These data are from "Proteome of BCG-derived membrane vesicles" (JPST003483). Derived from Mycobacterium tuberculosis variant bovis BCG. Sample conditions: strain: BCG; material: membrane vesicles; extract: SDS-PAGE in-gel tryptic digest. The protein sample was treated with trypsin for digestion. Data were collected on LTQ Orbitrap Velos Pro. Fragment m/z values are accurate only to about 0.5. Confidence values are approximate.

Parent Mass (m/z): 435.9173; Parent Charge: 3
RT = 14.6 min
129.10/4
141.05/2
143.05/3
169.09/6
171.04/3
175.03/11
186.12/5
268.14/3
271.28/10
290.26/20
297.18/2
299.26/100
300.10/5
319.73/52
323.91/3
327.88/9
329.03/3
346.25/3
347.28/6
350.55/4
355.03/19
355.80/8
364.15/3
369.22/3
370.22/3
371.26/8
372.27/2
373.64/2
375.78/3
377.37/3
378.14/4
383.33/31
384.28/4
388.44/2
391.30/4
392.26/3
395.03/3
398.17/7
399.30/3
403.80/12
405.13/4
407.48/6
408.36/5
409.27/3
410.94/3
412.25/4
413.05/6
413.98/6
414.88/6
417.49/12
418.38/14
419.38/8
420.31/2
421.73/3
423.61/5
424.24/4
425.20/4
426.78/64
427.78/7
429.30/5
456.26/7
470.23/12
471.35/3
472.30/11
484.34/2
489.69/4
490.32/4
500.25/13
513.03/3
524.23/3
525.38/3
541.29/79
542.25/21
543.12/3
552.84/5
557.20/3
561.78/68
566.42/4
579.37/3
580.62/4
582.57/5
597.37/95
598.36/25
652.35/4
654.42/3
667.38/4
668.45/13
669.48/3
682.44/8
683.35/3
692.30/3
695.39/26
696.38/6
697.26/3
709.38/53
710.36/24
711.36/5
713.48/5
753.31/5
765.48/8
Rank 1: [+57.0215]-RAANAPAPGAKPK
Estimated probability: 60%
Next best: none in contention
Peak assignments: 500.25 -> y5, 597.37 -> y6, 299.26 -> y6^2, 668.45 -> y7, 765.48 -> y8, 383.33 -> y8^2, 470.23 -> b4, 541.29 -> b5, 271.28 -> b5^2, 319.73 -> b6^2, 709.38 -> b7, 403.80 -> b8^2, 186.12 -> a1, 355.03 -> b11^3 or b7^2, 471.35 -> b4 iso1, 542.25 -> b5 iso1, 598.36 -> y6 iso1, 669.48 -> y7 iso1, 710.36 -> b7 iso1